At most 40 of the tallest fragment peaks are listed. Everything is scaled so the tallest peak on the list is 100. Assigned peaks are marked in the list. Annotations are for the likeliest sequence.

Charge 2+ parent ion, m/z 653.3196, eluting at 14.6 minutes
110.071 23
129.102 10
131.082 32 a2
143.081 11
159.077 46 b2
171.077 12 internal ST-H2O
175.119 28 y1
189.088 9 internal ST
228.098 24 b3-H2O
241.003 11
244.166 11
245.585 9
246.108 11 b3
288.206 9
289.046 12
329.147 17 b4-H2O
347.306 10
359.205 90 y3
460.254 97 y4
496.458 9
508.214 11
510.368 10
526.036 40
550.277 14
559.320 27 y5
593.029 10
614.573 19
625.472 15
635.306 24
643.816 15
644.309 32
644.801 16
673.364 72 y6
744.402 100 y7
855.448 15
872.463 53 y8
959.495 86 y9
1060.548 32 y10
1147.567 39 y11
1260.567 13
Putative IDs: {"SASTSQANVTPSR": "fairly high"}
Mods: none
Chemical formula: C51H88N18O22
Theoretical neutral mass: 1304.6321 Da
Share of listed intensity explained: 69%
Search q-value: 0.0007
Protein: non-specific serine/threonine protein kinase (msn, Q9W002)
Location: 668-680
Species: Drosophila melanogaster
Order not fixed by the main ion series: S1-A2, P11-S12

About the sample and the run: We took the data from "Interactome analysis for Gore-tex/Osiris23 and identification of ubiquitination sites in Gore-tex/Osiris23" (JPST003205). Material from Drosophila melanogaster was analysed. The study asks how the ER protein Gore-tex/Osiris23 (Gox) drives nanopore formation in Drosophila olfactory hair cuticle through ER-phagy and endocytosis. Affinity purification mass spectrometry of tagged Gox expressed in S2 cells was used to find interacting proteins, and a PTM analysis mapped Gox ubiquitination sites. Experimental condition: strain: Schneider 2 (S2) cells; material: cultured cells; medium: Sf-900II serum-free medium. Protease: trypsin.